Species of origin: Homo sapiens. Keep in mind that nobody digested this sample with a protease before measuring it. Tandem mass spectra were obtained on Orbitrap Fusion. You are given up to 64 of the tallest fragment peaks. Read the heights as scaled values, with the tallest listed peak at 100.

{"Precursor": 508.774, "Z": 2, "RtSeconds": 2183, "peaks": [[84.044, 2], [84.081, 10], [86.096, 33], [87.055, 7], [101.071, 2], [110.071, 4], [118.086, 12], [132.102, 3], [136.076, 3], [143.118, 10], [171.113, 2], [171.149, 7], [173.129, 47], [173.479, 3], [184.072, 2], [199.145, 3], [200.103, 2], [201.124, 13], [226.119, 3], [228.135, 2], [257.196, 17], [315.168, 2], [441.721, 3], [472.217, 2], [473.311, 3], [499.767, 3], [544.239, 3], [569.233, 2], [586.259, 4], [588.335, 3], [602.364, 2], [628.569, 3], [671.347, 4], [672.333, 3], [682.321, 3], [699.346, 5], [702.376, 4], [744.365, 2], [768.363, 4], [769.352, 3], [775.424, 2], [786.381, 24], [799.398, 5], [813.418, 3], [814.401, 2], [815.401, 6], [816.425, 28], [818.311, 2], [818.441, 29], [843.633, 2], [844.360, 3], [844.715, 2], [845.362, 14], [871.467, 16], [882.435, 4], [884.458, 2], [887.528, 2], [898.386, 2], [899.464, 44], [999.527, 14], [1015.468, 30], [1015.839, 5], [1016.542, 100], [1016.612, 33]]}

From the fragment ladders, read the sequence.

The precursor, m/z 508.774 with charge state 2+, has neutral mass 1015.533 Da.

y fragments, read from the C-terminus, starting with one water and one proton (19.018):
y1 118.086: +99.068 = V
y? 473.311: +355.225 = an open gap
y? 588.335: +115.024 = D
y? 702.376: +114.041 = N
y? 816.425: +114.049 = N
Delta mass, final y ion to intact peptide (MH+): 200.12 = a gap that may be L/I + S, or T + V (this step gives no order)

b series, N-terminal end first, starting from the mass of a proton (1.007):
b2 201.124: +200.117 = a gap that may be L/I + S, or T + V (this step gives no order)
b3 315.168: +114.044 = N
b5 544.239: +229.071 = a gap that may be D + N (this step gives no order)
b6 672.333: +128.094 = K
b7 786.381: +114.048 = N
b8 899.464: +113.083 = L/I
The whole peptide (MH+ - H2O) lies 99.07 above the last b ion, matching V

The steps fix <200.117>NNDKNLV, where a mass stands for residues that they leave open. Each L may be isoleucine.

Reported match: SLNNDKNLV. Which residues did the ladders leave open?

SL weighs 200.116, for the gap of 200.117.
The peptide's calculated mass is 1015.530 Da.

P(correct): 99%
Explained peaks:
Imm-K-NH3 84.081
Imm-L/I 86.096
Imm-N 87.055
y1 118.086
a2 173.129
b2 201.124
b3 315.168
b8-NH3++ 441.721
internal NNDK 472.217
y4 473.311
precursor-H2O++ 499.767
b5 544.239
y5 588.335
b6 672.333
y6 702.376
b7-H2O 768.363
b7-NH3 769.352
b7 786.381
y7-NH3 799.398
y7 816.425
a8 871.467
b8-NH3 882.435
b8 899.464
precursor 1016.542